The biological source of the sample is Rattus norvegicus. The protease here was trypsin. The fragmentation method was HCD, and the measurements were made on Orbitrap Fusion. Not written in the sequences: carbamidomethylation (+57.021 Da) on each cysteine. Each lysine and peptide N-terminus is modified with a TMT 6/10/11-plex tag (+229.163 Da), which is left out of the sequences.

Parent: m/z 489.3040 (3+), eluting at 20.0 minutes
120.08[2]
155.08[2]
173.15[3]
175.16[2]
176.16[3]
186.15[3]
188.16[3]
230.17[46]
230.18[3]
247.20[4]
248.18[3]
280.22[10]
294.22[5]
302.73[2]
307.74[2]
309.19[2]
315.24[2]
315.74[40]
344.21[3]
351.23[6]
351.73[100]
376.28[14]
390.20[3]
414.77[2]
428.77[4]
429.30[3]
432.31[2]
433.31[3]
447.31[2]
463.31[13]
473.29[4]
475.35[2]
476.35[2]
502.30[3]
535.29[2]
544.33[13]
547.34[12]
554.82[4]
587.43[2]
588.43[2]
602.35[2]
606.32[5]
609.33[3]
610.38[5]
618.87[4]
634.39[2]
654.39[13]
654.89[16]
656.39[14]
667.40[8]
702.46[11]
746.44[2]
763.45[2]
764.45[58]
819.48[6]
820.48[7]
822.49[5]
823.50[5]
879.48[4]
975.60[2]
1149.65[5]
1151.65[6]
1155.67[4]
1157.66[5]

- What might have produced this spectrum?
  KDPGFSK (99%)

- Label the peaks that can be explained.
  351.73 = b2^2; 764.45 = y5; 230.17 = cleaved tag; 376.28 = y1; 463.31 = y2; 702.46 = b2; 667.40 = y4; 294.22 = b1^2; 610.38 = y3; 879.48 = y6; 428.77 = b4^2; 502.30 = b5^2; 746.44 = y5-H2O; 120.08 = Imm-F; 587.43 = b1; 155.08 = internal PG

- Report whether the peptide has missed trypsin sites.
  1, C-terminal to K1.

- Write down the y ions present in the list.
  y1, y2, y3, y4, y5 and y6.

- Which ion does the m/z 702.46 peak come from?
  It is b2 at m/z 702.46: the first 2 residues (KD), charge 1+.

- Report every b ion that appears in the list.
  b1, b2, b4 and b5.